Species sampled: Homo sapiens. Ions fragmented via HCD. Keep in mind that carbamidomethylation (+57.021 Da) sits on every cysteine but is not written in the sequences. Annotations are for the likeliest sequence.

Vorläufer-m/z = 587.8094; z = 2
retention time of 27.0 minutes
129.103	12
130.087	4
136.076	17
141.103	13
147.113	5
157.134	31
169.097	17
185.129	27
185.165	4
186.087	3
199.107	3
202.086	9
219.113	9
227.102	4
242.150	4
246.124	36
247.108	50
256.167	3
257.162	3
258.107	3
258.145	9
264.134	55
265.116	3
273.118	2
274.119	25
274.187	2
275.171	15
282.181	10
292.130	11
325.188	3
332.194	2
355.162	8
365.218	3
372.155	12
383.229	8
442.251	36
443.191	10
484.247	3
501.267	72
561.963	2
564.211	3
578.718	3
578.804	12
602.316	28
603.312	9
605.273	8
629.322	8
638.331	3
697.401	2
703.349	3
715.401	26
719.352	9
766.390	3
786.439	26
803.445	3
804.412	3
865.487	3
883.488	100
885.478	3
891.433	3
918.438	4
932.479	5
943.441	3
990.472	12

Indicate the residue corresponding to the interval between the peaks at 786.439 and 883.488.
For a gap of 97.049, the match is proline (P), with residue mass 97.053.

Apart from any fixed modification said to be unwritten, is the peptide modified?
None.

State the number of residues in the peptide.
Residue count: 10.

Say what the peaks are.
  147.113 y1
  275.171 y2
  501.267 y4
  602.316 y5
  715.401 y6
  786.439 y7
  883.488 y8
  442.251 y8++
  292.130 b2
  129.103 y1-H2O
  130.087 y1-NH3
  257.162 y2-H2O
  258.145 y2-NH3
  484.247 y4-NH3
  865.487 y8-H2O
  274.119 b2-H2O
  372.155 b3-NH3
  443.191 b4-NH3
  264.134 a2
  578.804 precursor-H2O++
  141.103 internal PA-CO
  157.134 internal AL-CO
  169.097 internal PA
  185.129 internal AL
  199.107 internal TP
  227.102 internal PE
  258.107 internal EQ
  282.181 internal PAL
  355.162 internal PEQ
  383.229 internal PALT
  136.076 imm. Y

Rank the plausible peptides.
1. QYPALTPEQK, probability 0.99

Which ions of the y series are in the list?
y1, y2, y4, y5, y6, y7 and y8.